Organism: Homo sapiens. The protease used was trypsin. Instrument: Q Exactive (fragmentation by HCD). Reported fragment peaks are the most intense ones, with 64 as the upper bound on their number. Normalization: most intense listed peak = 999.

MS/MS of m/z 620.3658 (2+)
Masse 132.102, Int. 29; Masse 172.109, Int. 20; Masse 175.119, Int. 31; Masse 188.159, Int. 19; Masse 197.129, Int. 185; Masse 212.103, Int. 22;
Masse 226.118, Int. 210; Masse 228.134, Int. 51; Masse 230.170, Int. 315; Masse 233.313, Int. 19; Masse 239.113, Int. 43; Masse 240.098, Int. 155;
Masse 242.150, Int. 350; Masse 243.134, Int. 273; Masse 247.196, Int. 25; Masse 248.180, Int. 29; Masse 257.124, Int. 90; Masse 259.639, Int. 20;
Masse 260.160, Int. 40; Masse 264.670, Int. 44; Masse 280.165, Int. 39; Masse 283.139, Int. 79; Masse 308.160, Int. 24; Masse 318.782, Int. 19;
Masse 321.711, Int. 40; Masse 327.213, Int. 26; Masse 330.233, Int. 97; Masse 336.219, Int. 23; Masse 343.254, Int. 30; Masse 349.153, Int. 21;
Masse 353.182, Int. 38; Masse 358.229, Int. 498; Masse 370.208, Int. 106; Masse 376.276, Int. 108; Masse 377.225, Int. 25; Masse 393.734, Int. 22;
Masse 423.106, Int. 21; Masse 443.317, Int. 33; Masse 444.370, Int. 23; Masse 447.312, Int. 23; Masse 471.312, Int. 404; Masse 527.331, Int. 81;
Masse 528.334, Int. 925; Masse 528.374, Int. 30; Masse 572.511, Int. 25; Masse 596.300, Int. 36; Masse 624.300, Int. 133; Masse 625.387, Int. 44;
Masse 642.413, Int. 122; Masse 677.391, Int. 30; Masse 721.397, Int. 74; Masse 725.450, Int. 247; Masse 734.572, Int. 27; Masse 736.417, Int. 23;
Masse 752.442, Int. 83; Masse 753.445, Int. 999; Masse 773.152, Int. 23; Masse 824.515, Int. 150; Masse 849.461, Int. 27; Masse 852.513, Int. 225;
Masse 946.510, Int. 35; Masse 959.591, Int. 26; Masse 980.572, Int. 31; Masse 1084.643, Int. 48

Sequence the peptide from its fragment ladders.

The precursor has m/z 620.3658 and charge 2+, which gives a neutral mass of 1238.717 Da.

Reading from the N-terminal end, the b series starts at a proton (1.007):
b1 358.229: +357.222 = Q with the terminal +229.16
b2 471.312: +113.083 = L/I
b3 528.334: +57.022 = G
b4 625.387: +97.053 = P
b5 753.445: +128.058 = Q
b6 852.513: +99.068 = V
b7 980.572: +128.059 = Q
Final b -> MH+ less water: 241.14 = a gap (could be L/I + Q, in either order)

The steps fix (tmt)-QLGPQVQ<241.14>, where a mass stands for residues that they leave open. L is written for L/I.

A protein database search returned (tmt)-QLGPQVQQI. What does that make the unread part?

QI accounts for the 241.14 gap (calc. 241.143).
The whole peptide comes to 1238.719 Da, against 1238.717 measured.

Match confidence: 0.99
Peak assignments: y1 = 132.102 | PQ internal = 226.118 | QV internal = 228.134 | whole tag = 230.170 | y2-H2O = 242.150 | y2-NH3 = 243.134 | QQ internal = 257.124 | y2 = 260.160 | GPQ internal = 283.139 | a1 = 330.233 | b1 = 358.229 | y3-H2O = 370.208 | a2 = 443.317 | b2 = 471.312 | b3 = 528.334 | b4 = 625.387 | a5 = 725.450 | b5-NH3 = 736.417 | b5 = 753.445 | a6 = 824.515 | b6 = 852.513 | b7 = 980.572